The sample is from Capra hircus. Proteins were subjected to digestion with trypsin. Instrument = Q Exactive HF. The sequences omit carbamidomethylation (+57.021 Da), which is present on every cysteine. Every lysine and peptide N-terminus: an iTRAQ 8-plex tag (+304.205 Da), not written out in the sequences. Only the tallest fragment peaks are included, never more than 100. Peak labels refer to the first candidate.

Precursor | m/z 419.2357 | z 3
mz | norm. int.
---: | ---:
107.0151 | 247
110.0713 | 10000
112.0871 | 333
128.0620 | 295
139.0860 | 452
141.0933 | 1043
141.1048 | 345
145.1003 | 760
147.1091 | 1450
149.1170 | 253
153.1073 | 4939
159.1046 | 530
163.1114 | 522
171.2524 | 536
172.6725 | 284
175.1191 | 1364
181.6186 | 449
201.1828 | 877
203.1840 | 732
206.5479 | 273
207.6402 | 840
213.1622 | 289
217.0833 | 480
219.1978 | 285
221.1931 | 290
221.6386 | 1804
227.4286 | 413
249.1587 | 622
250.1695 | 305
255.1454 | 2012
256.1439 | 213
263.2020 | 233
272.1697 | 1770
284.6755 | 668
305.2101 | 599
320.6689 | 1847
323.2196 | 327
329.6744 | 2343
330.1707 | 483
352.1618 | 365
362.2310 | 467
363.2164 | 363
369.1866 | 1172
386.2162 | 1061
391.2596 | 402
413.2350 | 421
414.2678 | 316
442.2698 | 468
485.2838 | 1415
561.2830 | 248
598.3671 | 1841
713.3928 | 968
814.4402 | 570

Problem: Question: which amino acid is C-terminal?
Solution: Arginine (R).

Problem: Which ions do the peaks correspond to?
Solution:
110.0713	H immonium
329.6744	b3++
255.1454	y2-NH3+
320.6689	b3-H2O++
598.3671	y5+
221.6386	b1++
272.1697	y2+
485.2838	y4+
175.1191	y1+
369.1866	y3-NH3+
386.2162	y3+
713.3928	y6+
305.2101	tag ion
814.4402	y7+
217.0833	internal TD
442.2698	b1+
413.2350	precursor-H2O+++
112.0871	R-NH3 immonium

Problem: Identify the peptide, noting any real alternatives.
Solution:
* HTDLVNPR (99%)